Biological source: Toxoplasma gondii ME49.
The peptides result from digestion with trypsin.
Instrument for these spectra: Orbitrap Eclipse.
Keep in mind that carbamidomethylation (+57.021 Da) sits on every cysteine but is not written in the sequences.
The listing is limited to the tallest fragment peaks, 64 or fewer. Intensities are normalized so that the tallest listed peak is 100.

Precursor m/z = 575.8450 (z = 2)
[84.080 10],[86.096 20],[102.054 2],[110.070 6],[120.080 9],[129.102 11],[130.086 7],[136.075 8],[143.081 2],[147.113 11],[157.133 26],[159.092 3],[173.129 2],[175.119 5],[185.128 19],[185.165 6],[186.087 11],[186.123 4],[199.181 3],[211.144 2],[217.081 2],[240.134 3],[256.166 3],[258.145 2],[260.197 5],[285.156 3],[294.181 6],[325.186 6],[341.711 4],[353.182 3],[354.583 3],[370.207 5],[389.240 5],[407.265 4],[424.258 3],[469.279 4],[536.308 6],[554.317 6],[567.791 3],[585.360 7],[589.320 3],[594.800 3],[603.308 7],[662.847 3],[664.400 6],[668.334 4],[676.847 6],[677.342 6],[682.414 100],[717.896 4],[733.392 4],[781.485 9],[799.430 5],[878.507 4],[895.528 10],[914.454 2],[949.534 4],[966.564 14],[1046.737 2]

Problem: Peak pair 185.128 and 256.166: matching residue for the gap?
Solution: That is a gap of 71.038, so it matches alanine (A) (residue mass 71.037).

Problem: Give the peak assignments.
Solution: 147.113 [y1 +K] | 389.240 [y3 +LE] | 585.360 [y5 +PV] | 682.414 [y6 +P] | 341.711 [y6^2] | 781.485 [y7 +V] | 895.528 [y8 +N] | 966.564 [y9 +A] | 185.128 [b2 +AL] | 256.166 [b3 +A] | 370.207 [b4 +N] | 469.279 [b5 +V] | 129.102 [y1-18] | 130.086 [y1-17] | 258.145 [y2-18] | 664.400 [y6-18] | 878.507 [y8-17] | 949.534 [y9-17] | 353.182 [b4-17] | 157.133 [a2] | 186.087 [int AN] | 285.156 [int ANV] | 294.181 [int VPP] | 407.265 [int PPVL] | 536.308 [int PPVLE] | 84.080 [immonium K-17] | 86.096 [immonium L/I] | 102.054 [immonium E]

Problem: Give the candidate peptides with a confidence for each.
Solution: ALANVPPVLEK (prob. 99%)

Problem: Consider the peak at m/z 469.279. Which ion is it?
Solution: That peak, m/z 469.279, is b5: the first 5 residues (ALANV), charge 1+.